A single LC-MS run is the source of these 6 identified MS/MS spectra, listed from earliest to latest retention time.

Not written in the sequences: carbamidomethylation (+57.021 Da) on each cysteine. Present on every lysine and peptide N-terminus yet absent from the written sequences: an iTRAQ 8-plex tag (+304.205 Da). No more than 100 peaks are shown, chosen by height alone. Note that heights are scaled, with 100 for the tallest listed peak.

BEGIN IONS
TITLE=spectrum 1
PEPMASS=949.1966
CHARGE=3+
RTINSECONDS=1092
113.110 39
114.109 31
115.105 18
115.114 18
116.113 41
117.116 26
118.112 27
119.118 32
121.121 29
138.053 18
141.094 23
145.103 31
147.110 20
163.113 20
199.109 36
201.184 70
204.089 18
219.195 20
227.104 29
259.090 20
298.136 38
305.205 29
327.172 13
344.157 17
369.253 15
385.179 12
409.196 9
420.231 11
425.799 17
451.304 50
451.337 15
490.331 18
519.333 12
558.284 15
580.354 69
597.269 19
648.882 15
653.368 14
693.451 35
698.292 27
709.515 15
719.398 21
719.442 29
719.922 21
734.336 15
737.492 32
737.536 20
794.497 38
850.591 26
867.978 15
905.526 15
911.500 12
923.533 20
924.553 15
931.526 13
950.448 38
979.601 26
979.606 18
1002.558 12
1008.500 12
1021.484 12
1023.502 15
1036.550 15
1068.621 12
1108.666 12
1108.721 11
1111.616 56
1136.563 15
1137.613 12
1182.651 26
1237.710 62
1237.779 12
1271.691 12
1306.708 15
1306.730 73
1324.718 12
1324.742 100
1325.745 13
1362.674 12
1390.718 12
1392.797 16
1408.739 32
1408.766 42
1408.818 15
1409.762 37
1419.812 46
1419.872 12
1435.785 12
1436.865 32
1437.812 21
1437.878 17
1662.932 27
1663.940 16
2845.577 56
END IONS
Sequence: KLEEESLPEASTETIEK [0.99]
Identified fragments: y2+ at 580.354, y3+ at 693.451, y4+ at 794.497, y5+ at 923.533, y7+ at 1111.616, y8+ at 1182.651, y10+ at 1408.739, b1++ at 369.253, b2+ at 850.591, b2++ at 425.799, b3++ at 490.331, b4+ at 1108.666, b5+ at 1237.710, b6+ at 1324.742, b7+ at 1437.812, b10++ at 867.978, b11++ at 911.500, y5-H2O+ at 905.526, y10-H2O+ at 1390.718, b6-H2O+ at 1306.730, b7-H2O+ at 1419.812, a1+ at 709.515, prec+ at 2845.577, internal-PEA at 298.136, reporter ion at 113.110, reporter ion at 114.109, reporter ion at 115.105, reporter ion at 115.114, reporter ion at 116.113, reporter ion at 117.116, reporter ion at 118.112, reporter ion at 119.118, reporter ion at 121.121, b6+ 13C at 1325.745

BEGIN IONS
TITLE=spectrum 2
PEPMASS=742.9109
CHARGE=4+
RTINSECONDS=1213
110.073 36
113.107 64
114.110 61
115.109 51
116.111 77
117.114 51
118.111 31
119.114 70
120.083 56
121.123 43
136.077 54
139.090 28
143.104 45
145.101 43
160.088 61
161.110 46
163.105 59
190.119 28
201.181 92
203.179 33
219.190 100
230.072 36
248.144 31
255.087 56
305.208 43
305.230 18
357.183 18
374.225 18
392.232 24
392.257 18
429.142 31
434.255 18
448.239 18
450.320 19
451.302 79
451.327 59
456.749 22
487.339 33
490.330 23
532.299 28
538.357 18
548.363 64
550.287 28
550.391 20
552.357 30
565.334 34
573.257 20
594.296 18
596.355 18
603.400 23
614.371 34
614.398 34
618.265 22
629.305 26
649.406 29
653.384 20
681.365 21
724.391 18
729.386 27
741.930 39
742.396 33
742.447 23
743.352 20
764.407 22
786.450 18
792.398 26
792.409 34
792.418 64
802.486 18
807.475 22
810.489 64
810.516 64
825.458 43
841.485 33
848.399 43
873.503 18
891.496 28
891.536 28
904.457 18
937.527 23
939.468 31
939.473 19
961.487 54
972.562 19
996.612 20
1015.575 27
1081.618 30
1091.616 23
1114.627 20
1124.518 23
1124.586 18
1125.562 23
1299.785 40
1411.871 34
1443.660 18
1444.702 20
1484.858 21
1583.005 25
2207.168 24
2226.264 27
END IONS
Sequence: SGTNQFSSSDAGLLGKPVYK [0.90]
Identified fragments: y1+ at 451.327, y2+ at 614.371, y4+ at 810.516, y9+ at 1583.005, y14++ at 1015.575, b5+ at 792.418, b6+ at 939.473, b12+ at 1443.660, b3-H2O+ at 532.299, imm(Y) at 136.077, reporter ion at 113.107, reporter ion at 114.110, reporter ion at 115.109, reporter ion at 116.111, reporter ion at 117.114, reporter ion at 118.111, reporter ion at 119.114

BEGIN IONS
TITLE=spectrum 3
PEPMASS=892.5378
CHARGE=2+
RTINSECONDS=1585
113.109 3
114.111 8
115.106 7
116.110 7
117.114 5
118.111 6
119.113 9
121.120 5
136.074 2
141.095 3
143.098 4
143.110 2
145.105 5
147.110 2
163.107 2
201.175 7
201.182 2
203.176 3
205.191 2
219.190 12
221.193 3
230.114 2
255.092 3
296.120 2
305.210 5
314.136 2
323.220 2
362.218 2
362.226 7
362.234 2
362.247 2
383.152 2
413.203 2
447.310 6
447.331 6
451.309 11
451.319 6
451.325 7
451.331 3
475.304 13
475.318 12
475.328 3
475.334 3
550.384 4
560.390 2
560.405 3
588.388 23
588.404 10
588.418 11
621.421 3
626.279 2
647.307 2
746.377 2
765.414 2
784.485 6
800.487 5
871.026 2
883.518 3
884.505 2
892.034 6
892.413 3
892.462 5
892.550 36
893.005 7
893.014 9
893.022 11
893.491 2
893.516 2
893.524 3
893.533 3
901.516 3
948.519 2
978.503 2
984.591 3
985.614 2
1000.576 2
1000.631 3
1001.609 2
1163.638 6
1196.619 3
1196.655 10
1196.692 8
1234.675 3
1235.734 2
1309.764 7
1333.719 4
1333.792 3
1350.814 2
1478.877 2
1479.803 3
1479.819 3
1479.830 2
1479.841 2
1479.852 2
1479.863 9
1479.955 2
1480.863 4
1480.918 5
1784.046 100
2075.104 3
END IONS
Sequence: GLLPDTVYAVK [0.99]
Identified fragments: y1+ at 451.319, y2+ at 550.384, y3+ at 621.421, y4+ at 784.485, y6+ at 984.591, y8+ at 1196.692, y9+ at 1309.764, b1+ at 362.234, b2+ at 475.318, b3+ at 588.404, b5+ at 800.487, b6+ at 901.516, b8+ at 1163.638, b9+ at 1234.675, b10+ at 1333.792, b6-H2O+ at 883.518, a2+ at 447.331, a3+ at 560.405, internal-PDT at 314.136, internal-PDTV at 413.203, internal-PDTVYA at 647.307, imm(Y) at 136.074, tag ion at 305.210, reporter ion at 113.109, reporter ion at 114.111, reporter ion at 115.106, reporter ion at 116.110, reporter ion at 117.114, reporter ion at 118.111, reporter ion at 119.113, reporter ion at 121.120

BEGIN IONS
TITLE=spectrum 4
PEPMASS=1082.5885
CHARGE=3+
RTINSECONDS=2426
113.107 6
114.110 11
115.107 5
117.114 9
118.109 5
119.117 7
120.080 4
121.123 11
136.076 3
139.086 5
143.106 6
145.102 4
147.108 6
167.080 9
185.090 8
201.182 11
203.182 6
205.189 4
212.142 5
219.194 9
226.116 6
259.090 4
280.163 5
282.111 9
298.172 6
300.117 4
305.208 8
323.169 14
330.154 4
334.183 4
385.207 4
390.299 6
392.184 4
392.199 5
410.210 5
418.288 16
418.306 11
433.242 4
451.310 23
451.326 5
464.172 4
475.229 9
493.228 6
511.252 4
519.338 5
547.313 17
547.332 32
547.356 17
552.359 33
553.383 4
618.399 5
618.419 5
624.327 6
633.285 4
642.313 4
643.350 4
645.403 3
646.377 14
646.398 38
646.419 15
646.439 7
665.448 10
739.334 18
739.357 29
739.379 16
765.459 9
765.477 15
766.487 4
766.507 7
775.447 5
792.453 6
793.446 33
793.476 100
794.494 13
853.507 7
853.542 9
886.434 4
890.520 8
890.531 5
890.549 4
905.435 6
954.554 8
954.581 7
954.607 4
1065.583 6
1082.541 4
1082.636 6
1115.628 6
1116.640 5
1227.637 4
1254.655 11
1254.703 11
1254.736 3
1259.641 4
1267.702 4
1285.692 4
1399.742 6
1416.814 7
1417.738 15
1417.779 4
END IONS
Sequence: LEVFPPQSTLDPSIYGDQTSTITK [0.99]
Identified fragments: y1+ at 451.310, y2+ at 552.359, y3+ at 665.448, y4+ at 766.507, y5+ at 853.542, y6+ at 954.581, y9+ at 1254.703, y10+ at 1417.738, b2+ at 547.332, b3+ at 646.398, b4+ at 793.476, b5+ at 890.531, b7+ at 1115.628, b10+ at 1416.814, y10-H2O+ at 1399.742, b9-H2O+ at 1285.692, a1+ at 390.299, a2+ at 519.338, a3+ at 618.419, a4+ at 765.477, internal-DPS-H2O at 282.111, internal-DPS at 300.117, internal-PPQ at 323.169, internal-PPQST at 511.252, internal-PSIYGD at 633.285, internal-PQSTLD at 642.313, imm(Y) at 136.076, reporter ion at 113.107, reporter ion at 114.110, reporter ion at 115.107, reporter ion at 117.114, reporter ion at 118.109, reporter ion at 119.117, reporter ion at 121.123, a4+ 13C at 766.487, b7+ 13C at 1116.640

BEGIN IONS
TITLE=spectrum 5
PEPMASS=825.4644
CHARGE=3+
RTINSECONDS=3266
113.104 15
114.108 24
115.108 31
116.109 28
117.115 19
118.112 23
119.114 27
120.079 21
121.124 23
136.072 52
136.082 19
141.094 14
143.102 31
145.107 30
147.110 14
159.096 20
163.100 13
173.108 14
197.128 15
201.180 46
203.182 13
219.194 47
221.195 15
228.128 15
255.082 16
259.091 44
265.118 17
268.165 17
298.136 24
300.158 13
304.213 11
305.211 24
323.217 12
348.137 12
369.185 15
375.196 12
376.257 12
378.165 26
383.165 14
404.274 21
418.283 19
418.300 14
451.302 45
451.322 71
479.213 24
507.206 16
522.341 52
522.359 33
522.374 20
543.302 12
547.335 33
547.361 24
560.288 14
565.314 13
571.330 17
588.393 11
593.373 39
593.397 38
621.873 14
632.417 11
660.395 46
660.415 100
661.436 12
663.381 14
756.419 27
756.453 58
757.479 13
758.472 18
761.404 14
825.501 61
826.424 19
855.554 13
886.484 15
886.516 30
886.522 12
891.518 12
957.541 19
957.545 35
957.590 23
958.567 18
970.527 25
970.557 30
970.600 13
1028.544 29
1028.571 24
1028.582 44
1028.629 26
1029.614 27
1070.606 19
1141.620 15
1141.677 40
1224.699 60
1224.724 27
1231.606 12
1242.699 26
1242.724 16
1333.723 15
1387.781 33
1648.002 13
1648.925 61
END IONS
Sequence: IELPEAAITYVDVYAAK [0.99]
Identified fragments: y1+ at 451.322, y2+ at 522.359, y3+ at 593.397, y4+ at 756.453, y6+ at 970.557, y9+ at 1333.723, b1+ at 418.300, b2+ at 547.335, b3+ at 660.415, b4+ at 757.479, b5+ at 886.516, b6+ at 957.545, b7+ at 1028.582, b8+ at 1141.677, b9+ at 1242.724, b9-H2O+ at 1224.724, b10-H2O+ at 1387.781, a3+ at 632.417, internal-YVD at 378.165, internal-TYVD at 479.213, tag ion at 305.211, reporter ion at 113.104, reporter ion at 114.108, reporter ion at 115.108, reporter ion at 116.109, reporter ion at 117.115, reporter ion at 118.112, reporter ion at 119.114

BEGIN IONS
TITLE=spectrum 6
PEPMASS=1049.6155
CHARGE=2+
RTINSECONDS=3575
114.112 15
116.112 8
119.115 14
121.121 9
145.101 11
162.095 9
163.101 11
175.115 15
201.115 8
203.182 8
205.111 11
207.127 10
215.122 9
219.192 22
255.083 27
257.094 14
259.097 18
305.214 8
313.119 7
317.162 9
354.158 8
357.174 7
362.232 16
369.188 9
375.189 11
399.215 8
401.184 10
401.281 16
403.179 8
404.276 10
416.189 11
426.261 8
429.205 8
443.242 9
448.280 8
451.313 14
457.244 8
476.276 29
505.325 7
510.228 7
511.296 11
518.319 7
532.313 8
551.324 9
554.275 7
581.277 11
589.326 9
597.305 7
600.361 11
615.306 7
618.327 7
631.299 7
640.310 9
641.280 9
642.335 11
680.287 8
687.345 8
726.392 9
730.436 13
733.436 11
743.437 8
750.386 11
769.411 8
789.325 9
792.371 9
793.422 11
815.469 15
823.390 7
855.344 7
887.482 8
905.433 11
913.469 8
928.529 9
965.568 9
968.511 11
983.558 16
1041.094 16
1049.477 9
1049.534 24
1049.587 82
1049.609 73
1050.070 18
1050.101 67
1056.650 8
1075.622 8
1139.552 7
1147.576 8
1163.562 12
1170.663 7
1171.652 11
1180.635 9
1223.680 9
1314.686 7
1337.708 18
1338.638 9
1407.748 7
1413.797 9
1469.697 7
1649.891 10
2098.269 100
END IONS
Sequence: GNPLELNSIGGLLDLLR [0.90]
Identified fragments: y1+ at 175.115, y3+ at 401.281, y10+ at 1056.650, y11+ at 1170.663, b1+ at 362.232, b2+ at 476.276, b5+ at 815.469, b6+ at 928.529, a2+ at 448.280, prec-NH3++ at 1041.094, prec++ at 1049.609, reporter ion at 114.112, reporter ion at 116.112, reporter ion at 119.115, reporter ion at 121.121, prec++ 13C at 1050.101

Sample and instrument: Species sampled: Arachis hypogaea. Sample details: run type: fraction series; material: shell; extract: high-pH reversed-phase peptide fraction; itraq channels: mixed treatment conditions. The protease used was trypsin. Mass spectrometer: TripleTOF 5600.